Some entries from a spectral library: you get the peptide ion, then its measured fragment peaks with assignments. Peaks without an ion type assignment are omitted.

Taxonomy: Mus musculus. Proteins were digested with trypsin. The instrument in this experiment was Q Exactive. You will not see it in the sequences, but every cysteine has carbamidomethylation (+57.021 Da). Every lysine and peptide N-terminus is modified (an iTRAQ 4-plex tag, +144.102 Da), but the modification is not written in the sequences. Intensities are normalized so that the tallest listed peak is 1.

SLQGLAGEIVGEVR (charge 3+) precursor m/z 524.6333
102.055, 0.112 "E immonium"
175.119, 0.238 "y1"
187.072, 0.201 "internal GE"
232.140, 0.073 "b1"
257.161, 0.123 "y2-NH3"
258.109, 0.097 "internal AGE"
274.187, 0.465 "y2"
286.140, 0.073 "internal VGE"
345.225, 0.087 "b2"
403.230, 0.073 "y3"
460.251, 0.929 "y4"
473.284, 0.229 "b3"
530.305, 0.864 "b4"
559.320, 1.000 "y5"
615.395, 0.215 "a5"
643.390, 0.584 "b5"
672.405, 0.350 "y6"
714.427, 0.289 "b6"
771.451, 0.278 "b7"
801.449, 0.085 "y7"
858.468, 0.276 "y8"
900.491, 0.430 "b8"
929.507, 0.174 "y9"
Match confidence: 99%

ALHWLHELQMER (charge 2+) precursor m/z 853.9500
110.071, 0.831 "H immonium"
145.109, 0.491 "cleaved tag"
158.092, 0.145 "y1-NH3"
159.091, 0.181 "W immonium"
175.119, 0.784 "y1"
188.151, 0.265 "a1"
216.146, 0.735 "b1"
223.155, 0.237 "internal LH-CO"
251.150, 0.362 "internal LH"
267.109, 0.336 "internal HE"
296.150, 0.289 "internal HW-CO"
301.235, 0.203 "a2"
324.144, 0.170 "internal HW"
329.230, 0.821 "b2"
362.182, 0.191 "internal LHE-H2O"
380.192, 0.515 "internal LHE"
435.200, 0.144 "y3"
437.229, 0.461 "internal LHW"
438.294, 0.801 "a3"
466.289, 0.719 "b3"
508.250, 0.169 "internal HELQ"
516.281, 0.251 "b7^2"
566.272, 0.190 "internal WLHE"
624.374, 0.273 "a4"
652.366, 0.249 "b4"
676.345, 0.451 "y5"
765.453, 0.244 "b5"
805.387, 0.349 "y6"
925.423, 0.213 "y7-NH3"
942.445, 0.869 "y7"
1055.530, 1.000 "y8"
1241.608, 0.877 "y9"
1378.661, 0.268 "y10"
Match confidence: 99%